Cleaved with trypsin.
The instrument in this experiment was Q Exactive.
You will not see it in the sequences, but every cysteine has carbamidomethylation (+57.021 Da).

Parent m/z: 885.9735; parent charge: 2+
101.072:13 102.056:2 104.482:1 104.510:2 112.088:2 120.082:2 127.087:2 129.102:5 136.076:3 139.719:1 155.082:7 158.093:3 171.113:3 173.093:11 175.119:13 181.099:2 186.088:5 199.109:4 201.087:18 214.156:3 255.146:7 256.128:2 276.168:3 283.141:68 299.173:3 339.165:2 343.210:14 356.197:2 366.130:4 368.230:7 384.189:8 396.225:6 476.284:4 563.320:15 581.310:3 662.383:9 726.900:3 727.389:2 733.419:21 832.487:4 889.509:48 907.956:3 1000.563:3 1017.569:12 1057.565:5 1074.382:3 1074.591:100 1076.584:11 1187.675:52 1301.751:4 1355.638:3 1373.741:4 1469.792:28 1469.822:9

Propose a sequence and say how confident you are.
AETPGQIGQGVAVSSITR, probability 99%

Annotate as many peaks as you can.
1074.591 is y11; 283.141 is int(PGQ); 1187.675 is y12; 889.509 is y9; 733.419 is y7; 201.087 is b2; 563.320 is y5; 101.072 is imm(Q); 175.119 is y1; 1017.569 is y10; 173.093 is a2; 662.383 is y6; 384.189 is int(TPGQ); 155.082 is int(PG); 396.225 is int(PGQI); 186.088 is int(GQ); 1057.565 is y11-17; 476.284 is y4; 832.487 is y8; 199.109 is int(TP); 726.900 is y15-17^2; 158.093 is y1-17; 171.113 is int(IG); 276.168 is y2; 299.173 is int(GQI); 256.128 is int(TPG); 102.056 is imm(E); 127.087 is int(PG-28); 112.088 is imm(R-17)

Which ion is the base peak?
Assignment for m/z 1074.591: y11, i.e. the last 11 residues (GQGVAVSSITR), charge 1+.

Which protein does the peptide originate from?
Flagellar hook-associated protein 1 (HMPREF9195_00146, A0AA87TG18, Treponema medium), residues 57 to 74.

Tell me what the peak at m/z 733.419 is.
Assignment for m/z 733.419: y7, i.e. the last 7 residues (AVSSITR), charge 1+.